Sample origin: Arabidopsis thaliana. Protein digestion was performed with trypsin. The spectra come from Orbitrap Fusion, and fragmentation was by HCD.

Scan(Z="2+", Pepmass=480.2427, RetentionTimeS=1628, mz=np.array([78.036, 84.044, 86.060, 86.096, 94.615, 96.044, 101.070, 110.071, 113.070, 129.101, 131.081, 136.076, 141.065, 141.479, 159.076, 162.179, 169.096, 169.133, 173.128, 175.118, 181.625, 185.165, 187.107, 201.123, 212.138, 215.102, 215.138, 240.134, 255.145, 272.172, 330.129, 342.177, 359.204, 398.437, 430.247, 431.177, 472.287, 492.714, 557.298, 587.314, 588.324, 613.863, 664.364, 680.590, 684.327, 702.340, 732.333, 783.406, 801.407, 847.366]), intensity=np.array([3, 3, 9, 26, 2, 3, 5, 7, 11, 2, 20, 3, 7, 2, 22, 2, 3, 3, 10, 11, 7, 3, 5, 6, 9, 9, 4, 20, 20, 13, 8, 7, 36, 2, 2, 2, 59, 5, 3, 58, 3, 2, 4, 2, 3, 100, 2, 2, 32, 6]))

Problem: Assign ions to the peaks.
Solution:
175.118: y1 +R
272.172: y2 +P
359.204: y3 +S
472.287: y4 +I
587.314: y5 +D
702.340: y6 +D
801.407: y7 +V
159.076: b2 +GT
255.145: y2-NH3
342.177: y3-NH3
684.327: y6-H2O
141.065: b2-H2O
240.134: b3-H2O
131.081: a2
173.128: int TV-CO
187.107: int VD-CO
201.123: int TV
215.102: int VD
330.129: int VDD
431.177: int TVDD
86.096: imm L/I

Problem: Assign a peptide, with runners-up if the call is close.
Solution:
#1 GTVDDISPR, 99%

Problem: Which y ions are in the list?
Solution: y1, y2, y3, y4, y5, y6 and y7.

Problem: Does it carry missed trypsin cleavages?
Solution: Count: 0.

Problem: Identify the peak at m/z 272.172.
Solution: That peak, m/z 272.172, is y2: the last 2 residues (PR), charge 1+.

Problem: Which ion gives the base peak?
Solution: The identity of the m/z 702.340 peak is y6: the last 6 residues (DDISPR), charge 1+.